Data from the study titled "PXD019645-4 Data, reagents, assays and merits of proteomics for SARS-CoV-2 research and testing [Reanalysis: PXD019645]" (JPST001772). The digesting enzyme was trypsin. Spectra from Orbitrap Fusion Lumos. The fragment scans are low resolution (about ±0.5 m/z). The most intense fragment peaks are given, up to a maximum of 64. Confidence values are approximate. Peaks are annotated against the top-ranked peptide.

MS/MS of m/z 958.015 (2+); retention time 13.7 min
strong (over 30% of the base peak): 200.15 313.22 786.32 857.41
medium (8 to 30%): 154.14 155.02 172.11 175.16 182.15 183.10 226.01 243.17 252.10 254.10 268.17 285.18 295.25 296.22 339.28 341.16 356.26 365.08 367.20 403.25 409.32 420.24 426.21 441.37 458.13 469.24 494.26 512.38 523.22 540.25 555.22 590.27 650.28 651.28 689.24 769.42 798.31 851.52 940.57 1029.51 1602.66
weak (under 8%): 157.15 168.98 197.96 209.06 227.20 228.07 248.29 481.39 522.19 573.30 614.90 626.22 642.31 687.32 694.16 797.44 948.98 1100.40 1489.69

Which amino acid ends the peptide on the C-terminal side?
R, that is, arginine.

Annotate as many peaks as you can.
y(1) 175.16
y(3) 420.24
y(5) 590.27
y(6) 689.24
y(7) 786.32
y(8) 857.41
y(10) 1029.51
y(11) 1100.40
y(14) 1489.69
y(15) 1602.66
b(2) 200.15
b(3) 313.22
b(4) 426.21
b(5) 540.25
y(1)-H2O 157.15
y(3)-NH3 403.25
y(5)-NH3 573.30
y(7)-NH3 769.42
b(2)-H2O 182.15
b(3)-H2O 295.25
b(3)-NH3 296.22
b(4)-NH3 409.32
b(5)-H2O 522.19
b(5)-NH3 523.22
b(6)-H2O 650.28
b(6)-NH3 651.28
b(7)-H2O 797.44
b(7)-NH3 798.31
a(2) 172.11
a(3) 285.18
a(5) 512.38
y(9)-H2O or b(9)-NH3 940.57
parent-H2O²⁺ 948.98

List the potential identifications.
QAILNQFAATAPVGINMR - confident

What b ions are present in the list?
b2, b3, b4 and b5.

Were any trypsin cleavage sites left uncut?
Zero.